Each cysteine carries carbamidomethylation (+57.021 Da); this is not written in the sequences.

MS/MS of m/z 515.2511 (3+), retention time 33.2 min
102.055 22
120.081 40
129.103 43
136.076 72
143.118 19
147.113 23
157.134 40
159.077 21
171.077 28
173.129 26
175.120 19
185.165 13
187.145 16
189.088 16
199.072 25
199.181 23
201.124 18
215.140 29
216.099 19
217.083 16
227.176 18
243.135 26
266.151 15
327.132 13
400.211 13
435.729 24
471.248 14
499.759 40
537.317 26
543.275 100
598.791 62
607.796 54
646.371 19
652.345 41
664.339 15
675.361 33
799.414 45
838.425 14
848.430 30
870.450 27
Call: ESLESGAAFDSFRK
P(correct): 99%
Formula: C67H102N18O24 | Calculated monoisotopic mass: 1542.7314 Da | Intensity explained: 66% | Backbone bonds with an ion: 10 of 13 | Precursor neutral mass: 1542.731 Da | Residues whose order the peaks leave open: E1-S2, S11-R13
What each peak is: 102.06 a(1), 120.08 F immonium, 129.10 y(1)-18, 147.11 y(1), 173.13 internal SL-28, 189.09 a(2), 199.07 b(2)-18, 201.12 internal SL, 215.14 internal LE-28, 216.10 internal SGA, 217.08 b(2), 243.14 internal LE, 400.21 y(6)^2, 435.73 y(7)^2, 471.25 y(8)^2, 499.76 y(9)^2, 537.32 y(4), 543.28 y(10)^2, 598.79 y(11)-18^2, 607.80 y(11)^2, 652.35 y(5), 664.34 y(12)^2, 799.41 y(6), 870.45 y(7)

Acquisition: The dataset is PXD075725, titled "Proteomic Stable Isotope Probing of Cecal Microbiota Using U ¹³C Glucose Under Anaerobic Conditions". The sample: organism: mouse cecal microbiota; treatment: 100% U-13C glucose labelling; medium: deoxygenated M9 medium with 0.3 g/L sodium thioglycolate; setting: anaerobic incubation. The sample was digested using trypsin. Spectra from Orbitrap Fusion Lumos, fragmentation method HCD.